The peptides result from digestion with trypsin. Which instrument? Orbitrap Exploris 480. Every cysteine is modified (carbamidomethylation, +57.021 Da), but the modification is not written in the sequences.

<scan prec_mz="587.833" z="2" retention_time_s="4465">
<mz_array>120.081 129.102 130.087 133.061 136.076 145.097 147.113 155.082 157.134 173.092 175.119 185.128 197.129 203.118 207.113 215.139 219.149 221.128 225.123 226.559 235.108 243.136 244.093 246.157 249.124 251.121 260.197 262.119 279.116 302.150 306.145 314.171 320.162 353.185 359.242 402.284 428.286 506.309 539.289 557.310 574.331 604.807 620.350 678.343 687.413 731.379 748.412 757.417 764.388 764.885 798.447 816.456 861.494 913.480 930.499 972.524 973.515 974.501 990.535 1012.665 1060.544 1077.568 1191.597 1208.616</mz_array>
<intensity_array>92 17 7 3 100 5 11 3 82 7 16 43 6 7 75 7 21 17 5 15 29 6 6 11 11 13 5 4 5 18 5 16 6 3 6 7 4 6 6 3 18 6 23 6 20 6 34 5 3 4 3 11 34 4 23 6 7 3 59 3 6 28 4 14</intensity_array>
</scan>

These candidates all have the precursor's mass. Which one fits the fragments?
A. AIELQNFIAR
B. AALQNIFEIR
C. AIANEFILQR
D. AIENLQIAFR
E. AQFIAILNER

AIELQNFIAR, candidate A. Tally of matched b and y ions: 10 for A, 1 for B, 3 for C, 6 for D and 1 for E.

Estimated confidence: near certain
Peak labels: 175.119 = y1, 246.157 = y2, 359.242 = y3, 506.309 = y4, 620.350 = y5, 748.412 = y6, 861.494 = y7, 990.535 = y8, 185.128 = b2, 314.171 = b3, 731.379 = y6-NH3, 972.524 = y8-H2O, 973.515 = y8-NH3, 157.134 = a2, 215.139 = int IE-CO, 225.123 = int IE-H2O, 243.136 = int IE, 262.119 = int NF, 120.081 = immonium F
Likely interfering peptide: AYATFMFNELGDRVK (3+), giving 147.113 = y1, 235.108 = b2, 306.145 = b3, 402.284 = y3, 574.331 = y5, 687.413 = y6, 816.456 = y7, 930.499 = y8, 1077.568 = y9, 1208.616 = y10